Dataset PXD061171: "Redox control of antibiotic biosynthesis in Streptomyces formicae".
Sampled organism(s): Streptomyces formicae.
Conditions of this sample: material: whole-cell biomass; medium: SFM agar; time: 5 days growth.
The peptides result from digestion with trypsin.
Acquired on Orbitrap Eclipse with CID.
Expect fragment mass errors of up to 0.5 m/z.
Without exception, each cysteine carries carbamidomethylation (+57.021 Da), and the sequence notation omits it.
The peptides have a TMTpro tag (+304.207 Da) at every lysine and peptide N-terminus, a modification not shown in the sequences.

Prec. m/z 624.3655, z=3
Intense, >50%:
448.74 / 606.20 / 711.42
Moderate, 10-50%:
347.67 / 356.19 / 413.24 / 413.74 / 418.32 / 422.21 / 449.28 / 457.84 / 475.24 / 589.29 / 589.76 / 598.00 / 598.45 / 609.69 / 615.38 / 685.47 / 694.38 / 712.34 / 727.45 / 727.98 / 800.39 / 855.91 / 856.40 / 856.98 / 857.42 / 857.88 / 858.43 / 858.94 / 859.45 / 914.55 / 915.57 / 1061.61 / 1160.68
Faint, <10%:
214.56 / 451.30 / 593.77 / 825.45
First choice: LGPLGTAFVPGERPR (confident, 99%)
Theoretical neutral mass: 1870.0750 Da | Matched intensity: 42% | Bond coverage: 9 of 14 | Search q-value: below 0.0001 | Protein's organism: Streptomyces formicae | Precursor neutral mass: 1870.075 Da | Order not shown by the fragments: P3-L4, G5-T6, P10-E12, P14-R15
Labelled peaks: 214.56 [y3²⁺], 356.19 [y6²⁺], 418.32 [b1], 422.21 [b6²⁺], 448.74 [b7-H2O²⁺], 457.84 [b7²⁺], 475.24 [b2], 593.77 [y11²⁺], 685.47 [b4], 711.42 [y6], 712.34 [y6 M+1], 727.45 [y14²⁺], 800.39 [b13²⁺], 825.45 [b6-H2O], 914.55 [b7], 915.57 [b7 M+1], 1061.61 [b8], 1160.68 [b9]